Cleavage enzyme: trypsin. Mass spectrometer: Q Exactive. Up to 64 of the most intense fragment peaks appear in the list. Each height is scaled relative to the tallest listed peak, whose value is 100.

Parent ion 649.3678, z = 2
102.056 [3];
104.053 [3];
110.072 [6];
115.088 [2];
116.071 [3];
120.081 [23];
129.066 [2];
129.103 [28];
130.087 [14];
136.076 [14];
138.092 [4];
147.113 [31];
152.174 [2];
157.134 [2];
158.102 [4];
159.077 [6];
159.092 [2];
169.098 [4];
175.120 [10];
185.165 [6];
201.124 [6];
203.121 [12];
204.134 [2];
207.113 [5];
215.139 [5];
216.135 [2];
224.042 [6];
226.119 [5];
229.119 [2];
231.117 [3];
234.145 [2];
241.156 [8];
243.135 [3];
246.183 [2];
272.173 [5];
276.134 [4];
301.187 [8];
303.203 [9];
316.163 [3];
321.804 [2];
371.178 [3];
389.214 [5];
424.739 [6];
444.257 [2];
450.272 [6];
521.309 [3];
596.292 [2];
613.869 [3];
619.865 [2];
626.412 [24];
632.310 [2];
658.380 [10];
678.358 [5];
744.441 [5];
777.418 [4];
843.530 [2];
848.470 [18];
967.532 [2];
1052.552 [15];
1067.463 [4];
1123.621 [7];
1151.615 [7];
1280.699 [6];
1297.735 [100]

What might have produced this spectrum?
RSASIYVAFGVK [0.99]

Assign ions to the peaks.
120.081 immonium F, 129.103 y1-18, 130.087 y1-17, 136.076 immonium Y, 147.113 y1, 246.183 y2, 276.134 internal AFG, 303.203 y3, 389.214 b7^2, 424.739 b8^2, 450.272 y4, 521.309 y5, 678.358 b6, 777.418 b7, 848.470 b8, 1052.552 b10, 1123.621 y11-18, 1151.615 b11, 1297.735 parent

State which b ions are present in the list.
b6, b7, b8, b10 and b11.

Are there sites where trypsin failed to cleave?
The number of missed sites is 1: after R1.